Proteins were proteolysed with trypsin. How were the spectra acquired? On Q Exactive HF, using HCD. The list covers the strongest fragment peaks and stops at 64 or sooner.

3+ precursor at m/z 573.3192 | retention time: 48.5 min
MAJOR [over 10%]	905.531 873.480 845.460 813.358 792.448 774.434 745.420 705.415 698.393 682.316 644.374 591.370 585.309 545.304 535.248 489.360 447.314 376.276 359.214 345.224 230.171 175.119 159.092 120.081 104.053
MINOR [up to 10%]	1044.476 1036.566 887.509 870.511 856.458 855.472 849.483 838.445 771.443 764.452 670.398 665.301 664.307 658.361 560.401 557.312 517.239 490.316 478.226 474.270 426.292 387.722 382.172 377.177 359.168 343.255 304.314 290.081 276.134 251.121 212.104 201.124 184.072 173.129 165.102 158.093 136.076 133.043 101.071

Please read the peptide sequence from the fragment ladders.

Converting the precursor at m/z 573.3192 (3+) to neutral mass gives 1716.936 Da.

y ladder (C-terminus first), start = water + proton (19.018):
y1 175.119: +156.101 = R
y3 345.224: +170.105 = a gap that may be A + V, or G + L/I (this step gives no order)
y4 474.270: +129.046 = E
y5 545.304: +71.034 = A
y6 644.374: +99.070 = V
y7 745.420: +101.046 = T
y8 873.480: +128.060 = Q
The gap from the last y ion to the whole peptide (MH+) is 844.46, which corresponds to unidentified residues

b series (read from the N-terminus; start 1.007, a proton):
b1 359.214: +358.207 = E with the terminal +229.16
b3 585.309: +226.095 = a gap that may be E + P (this step gives no order)
b4 698.393: +113.084 = L/I
b5 845.460: +147.067 = F

Together the steps give (+229.16)-E{226.095}LFQTVAE{170.105}R, with each open stretch written as its mass. L is written for L/I.

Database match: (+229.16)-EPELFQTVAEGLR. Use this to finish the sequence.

226.095 = PE (calculated 226.095)
170.105 = GL (calculated 170.106)
Total: 1716.925 Da calculated, 1716.936 Da from the precursor.

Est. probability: 99%
What each peak is: 101.071 = Q immonium, 120.081 = F immonium, 158.093 = y1-NH3, 173.129 = int TV-CO, 175.119 = y1, 201.124 = int TV, 230.171 = cleaved tag, 276.134 = int FQ, 345.224 = y3, 359.214 = b1, 474.270 = y4, 545.304 = y5, 557.312 = a3, 585.309 = b3, 644.374 = y6, 670.398 = a4, 698.393 = b4, 745.420 = y7, 845.460 = b5, 855.472 = y8-H2O, 856.458 = y8-NH3, 873.480 = y8
Likely co-fragmented peptide: (+229.16)-AEIDLVC(+57.02)ELAK(+229.16)/3 at m/z 573.66, with 376.276 = y1, 447.314 = y2, 560.401 = y3, 658.361 = b4, 771.443 = b5, 870.511 = b6